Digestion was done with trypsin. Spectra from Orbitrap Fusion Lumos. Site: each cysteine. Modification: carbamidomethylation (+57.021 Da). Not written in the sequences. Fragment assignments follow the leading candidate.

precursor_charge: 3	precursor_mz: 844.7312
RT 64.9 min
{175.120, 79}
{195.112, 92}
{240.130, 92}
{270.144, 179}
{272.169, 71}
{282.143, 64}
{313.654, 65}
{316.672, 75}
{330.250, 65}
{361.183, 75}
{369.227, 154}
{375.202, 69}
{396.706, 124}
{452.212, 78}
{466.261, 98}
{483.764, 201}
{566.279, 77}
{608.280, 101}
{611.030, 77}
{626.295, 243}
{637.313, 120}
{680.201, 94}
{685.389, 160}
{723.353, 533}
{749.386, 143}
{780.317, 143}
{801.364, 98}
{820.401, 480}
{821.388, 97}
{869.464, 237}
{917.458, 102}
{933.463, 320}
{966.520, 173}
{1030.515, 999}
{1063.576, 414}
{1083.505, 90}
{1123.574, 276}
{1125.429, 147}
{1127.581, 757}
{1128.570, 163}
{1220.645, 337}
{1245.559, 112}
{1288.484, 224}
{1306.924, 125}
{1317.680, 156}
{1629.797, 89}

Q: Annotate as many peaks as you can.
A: 195.112 [PP internal]; 270.144 [b(3)]; 282.143 [PPS internal]; 375.202 [y(7)^2]; 452.212 [y(4)]; 466.261 [b(5)]; 608.280 [b(6)-18]; 626.295 [b(6)]; 685.389 [y(7)-64]; 723.353 [b(7)]; 749.386 [y(7)]; 820.401 [b(8)]; 869.464 [y(9)-64]; 917.458 [b(9)]; 933.463 [y(9)]; 966.520 [y(10)-64]; 1030.515 [y(10)]; 1063.576 [y(11)-64]; 1083.505 [y(20)^2]; 1127.581 [y(11)]; 1245.559 [b(12)]

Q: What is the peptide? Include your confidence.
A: APTPVCPPPPCACPPPSPTVTM[Oxidation]GK
Confidence: 0.98

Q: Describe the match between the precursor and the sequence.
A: The theoretical m/z is 844.7300, which gives an error of +1.5 ppm.

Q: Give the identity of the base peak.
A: The peak at m/z 1030.515 belongs to y(10), i.e. the last 10 residues (PPSPTVTMGK), charge 1+.

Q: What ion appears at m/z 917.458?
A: The ion b(9) accounts for m/z 917.458: the first 9 residues (APTPVCPPP), charge 1+.